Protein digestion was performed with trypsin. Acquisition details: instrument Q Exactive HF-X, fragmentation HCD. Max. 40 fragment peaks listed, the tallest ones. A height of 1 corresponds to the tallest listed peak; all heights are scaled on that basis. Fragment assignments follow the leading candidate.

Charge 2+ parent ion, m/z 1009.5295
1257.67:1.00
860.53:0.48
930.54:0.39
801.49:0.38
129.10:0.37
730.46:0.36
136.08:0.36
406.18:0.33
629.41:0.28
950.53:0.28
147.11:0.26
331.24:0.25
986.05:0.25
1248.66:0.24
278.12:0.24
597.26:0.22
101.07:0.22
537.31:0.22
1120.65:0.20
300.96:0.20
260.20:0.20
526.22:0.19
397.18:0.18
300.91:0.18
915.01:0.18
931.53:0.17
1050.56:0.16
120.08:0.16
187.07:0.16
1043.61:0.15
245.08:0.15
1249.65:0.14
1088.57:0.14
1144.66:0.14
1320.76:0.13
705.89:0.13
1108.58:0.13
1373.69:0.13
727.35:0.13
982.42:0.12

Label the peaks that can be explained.
y1 +K 147.11 | y2 +L 260.20 | y4 +NY 537.31 | y7 +PLI 860.53 | y9 +M(ox)L 1120.65 | y11 +SI 1320.76 | b2 +YN 278.12 | b3 +Q 406.18 | y1-H2O 129.10 | Q immonium 101.07 | Y immonium 136.08

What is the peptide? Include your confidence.
YNQYESIM(ox)LPLINYLK
Chance of being right: 0.99
Lower-ranked matches: none in contention

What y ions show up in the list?
y1, y2, y4, y7, y9 and y11.

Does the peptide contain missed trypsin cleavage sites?
Missed sites: 0.